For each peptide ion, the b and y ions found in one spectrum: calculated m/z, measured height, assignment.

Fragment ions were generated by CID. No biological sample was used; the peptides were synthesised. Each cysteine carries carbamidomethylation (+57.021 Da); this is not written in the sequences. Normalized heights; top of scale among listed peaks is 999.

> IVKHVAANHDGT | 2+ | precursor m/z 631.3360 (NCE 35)
213.160 34 b_2
292.114 5 y_3
341.255 56 b_3
392.683 4 y_8^2+
429.173 136 y_4
461.212 220 y_9^2+
478.314 50 b_4
485.783 270 b_9^2+
525.260 547 y_10^2+
543.216 999 y_5
543.296 999 b_10^2+
571.807 446 b_11^2+
574.794 150 y_11^2+
577.382 444 b_5
614.253 569 y_6
648.419 169 b_6
685.290 635 y_7
719.456 188 b_7
784.358 350 y_8
833.499 103 b_8
921.417 860 y_9
970.558 72 b_9
1049.512 131 y_10
1085.585 3 b_10
1142.607 4 b_11
1148.581 2 y_11

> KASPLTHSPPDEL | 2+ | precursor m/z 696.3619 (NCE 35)
200.139 8 b_2
261.145 7 y_2
287.171 42 b_3
368.211 1 b_7^2+
376.171 7 y_3
384.224 1 b_4
448.211 3 y_8^2+
460.253 9 b_9^2+
473.224 113 y_4
497.308 52 b_5
504.753 2 y_9^2+
508.780 45 b_10^2+
553.280 39 y_10^2+
566.293 345 b_11^2+
570.277 999 y_5
596.796 31 y_11^2+
598.356 88 b_6
630.815 774 b_12^2+
632.314 40 y_12^2+
657.309 316 y_6
735.415 371 b_7
794.368 137 y_7
822.447 778 b_8
895.416 103 y_8
919.500 80 b_9
1008.500 16 y_9
1016.552 8 b_10
1105.552 225 y_10
1131.579 69 b_11
1192.584 123 y_11
1260.622 6 b_12
1263.622 107 y_12

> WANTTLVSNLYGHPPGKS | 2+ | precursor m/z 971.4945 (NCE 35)
291.166 5 y_3
372.167 23 b_3
388.219 73 y_4
473.214 23 b_4
478.253 2 y_9^2+
485.272 949 y_5
535.275 7 y_10^2+
574.262 70 b_5
622.331 54 y_6
628.325 16 y_12^2+
679.352 206 y_7
684.867 14 y_13^2+
687.346 45 b_6
729.362 11 b_13^2+
735.391 29 y_14^2+
785.915 48 y_15^2+
786.414 98 b_7
826.415 30 b_15^2+
842.416 371 y_8
873.446 27 b_8
878.455 87 y_17^2+
918.973 187 b_17^2+
955.500 130 y_9
987.489 19 b_9
1069.542 183 y_10
1100.573 94 b_10
1156.575 717 y_11
1255.643 441 y_12
1263.637 99 b_11
1320.658 25 b_12
1368.727 211 y_13
1457.717 999 b_13
1469.775 119 y_14
1554.770 67 b_14
1570.822 32 y_15
1651.823 8 b_15
1684.865 10 y_16
1708.844 7 b_16
1755.902 1 y_17

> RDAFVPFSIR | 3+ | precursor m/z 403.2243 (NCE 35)
172.090 1 b_3^2+
175.119 7 y_1
245.624 5 b_4^2+
272.135 1 b_2
288.203 2 y_2
295.158 131 b_5^2+
310.182 999 y_5^2+
343.172 2 b_3
343.685 28 b_6^2+
359.716 10 y_6^2+
375.235 24 y_3
417.219 9 b_7^2+
433.250 1 y_7^2+
460.735 3 b_8^2+
490.241 205 b_4
517.277 1 b_9^2+
522.303 30 y_4
589.309 432 b_5
619.356 245 y_5
686.362 1 b_6
718.425 1 y_6

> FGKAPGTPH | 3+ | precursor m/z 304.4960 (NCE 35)
127.068 7 y_2^2+
156.077 132 y_1
167.100 4 b_3^2+
177.592 16 y_3^2+
202.618 2 b_4^2+
205.097 16 b_2
206.103 6 y_4^2+
251.145 57 b_5^2+
253.130 77 y_2
254.629 115 y_5^2+
279.655 40 b_6^2+
290.148 195 y_6^2+
330.179 36 b_7^2+
333.192 21 b_3
354.177 130 y_3
354.195 130 y_7^2+
378.706 60 b_8^2+
382.706 999 y_8^2+
404.229 73 b_4
411.199 50 y_4
501.282 1 b_5
508.251 57 y_5
558.303 4 b_6
579.289 16 y_6
659.351 1 b_7

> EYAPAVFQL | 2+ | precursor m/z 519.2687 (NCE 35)
260.160 33 y_2
293.113 10 b_2
364.150 42 b_3
407.229 759 y_3
461.203 7 b_4
506.297 24 y_4
532.240 17 b_5
577.334 7 y_5
631.309 999 b_6
674.387 126 y_6
745.424 9 y_7
778.377 58 b_7
906.436 80 b_8
908.488 5 y_8

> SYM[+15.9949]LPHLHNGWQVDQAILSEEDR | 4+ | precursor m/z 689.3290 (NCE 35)
251.103 15 b_2
290.146 39 y_2
318.135 41 y_5^2+
332.497 12 b_8^3+
370.511 20 b_9^3+
373.171 35 b_6^2+
374.677 128 y_6^2+
389.519 23 b_10^3+
398.138 29 b_3
419.188 168 y_3
431.219 86 y_7^2+
451.545 9 b_11^3+
466.738 22 y_8^2+
494.231 24 b_12^3+
498.242 21 b_8^2+
511.222 25 b_4
527.254 25 b_13^3+
548.231 244 y_4
555.263 47 b_9^2+
565.596 39 b_14^3+
583.774 33 b_10^2+
588.281 50 y_10^2+
608.275 178 b_5
608.283 178 b_15^3+
631.962 796 b_16^3+
632.966 431 y_16^3+
635.263 691 y_5
637.815 45 y_11^2+
669.656 567 b_17^3+
670.661 459 y_17^3+
676.814 157 b_11^2+
707.351 606 b_18^3+
716.347 32 y_18^3+
736.362 374 b_19^3+
740.843 76 b_12^2+
745.334 13 b_6
748.347 651 y_6
779.376 164 b_20^3+
786.393 50 y_20^3+
790.377 97 b_13^2+
794.884 68 y_13^2+
823.394 141 y_14^2+
835.404 48 y_21^3+
847.891 74 b_14^2+
858.418 25 b_7
860.732 101 b_22^3+
861.431 182 y_7
880.416 53 y_15^2+
911.920 124 b_15^2+
932.468 200 y_8
947.439 999 b_16^2+
995.477 57 b_8
1003.981 615 b_17^2+
1060.523 97 b_18^2+
1060.527 97 y_9
1109.520 16 b_9
1122.543 11 y_19^2+
1168.560 15 b_20^2+
1175.554 9 y_10
1252.603 5 y_21^2+
1274.622 4 y_11
1352.620 4 b_11
1480.679 3 b_12